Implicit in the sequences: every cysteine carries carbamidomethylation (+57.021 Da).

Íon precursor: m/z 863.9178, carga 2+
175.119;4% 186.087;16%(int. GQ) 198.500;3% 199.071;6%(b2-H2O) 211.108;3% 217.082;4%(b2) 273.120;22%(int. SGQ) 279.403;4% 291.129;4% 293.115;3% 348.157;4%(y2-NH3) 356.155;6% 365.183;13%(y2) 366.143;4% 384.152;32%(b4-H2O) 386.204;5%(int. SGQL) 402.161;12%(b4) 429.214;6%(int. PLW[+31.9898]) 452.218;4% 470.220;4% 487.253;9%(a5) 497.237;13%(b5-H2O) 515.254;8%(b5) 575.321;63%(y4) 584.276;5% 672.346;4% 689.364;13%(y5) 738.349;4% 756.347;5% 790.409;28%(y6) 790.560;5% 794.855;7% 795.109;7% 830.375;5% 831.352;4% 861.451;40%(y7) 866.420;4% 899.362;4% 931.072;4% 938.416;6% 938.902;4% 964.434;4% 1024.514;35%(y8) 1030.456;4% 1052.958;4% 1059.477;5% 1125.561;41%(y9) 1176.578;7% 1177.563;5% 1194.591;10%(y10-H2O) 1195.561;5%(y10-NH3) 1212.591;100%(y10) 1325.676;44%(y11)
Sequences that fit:
1) ESGQLSTYATNPLW[+31.9898]K | 0.90
Modified residues: dioxidation on W14
Formula: C76H115N19O27
Calculated mass: 1725.8210 Da
Precursor mass error: +0.0 ppm
Bond coverage: 10 of 14
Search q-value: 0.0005
From protein: Bacterial extracellular solute-binding protein (FEAC_15970, A0A0D8FTR0)
Protein positions: 261-275
Protein's organism: Ferrimicrobium acidiphilum

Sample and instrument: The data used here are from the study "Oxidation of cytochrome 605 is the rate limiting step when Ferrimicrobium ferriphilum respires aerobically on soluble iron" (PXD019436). In terms of species, the sample is from Ferrimicrobium acidiphilum DSM 19497. Cells lysed in 1% SDS with sonication, reduced with TCEP, alkylated with iodoacetamide, chloroform-methanol precipitated, trypsin digested, SepPak cleaned, basic reverse phase fractionated into 12 fractions; nano C18 LC on Orbitrap Fusion, DDA HCD. Conditions of this sample: strain: DSM 19497; material: cells. Peptides were produced with trypsin as the protease. Fragmentation: HCD; instrument: Orbitrap Fusion.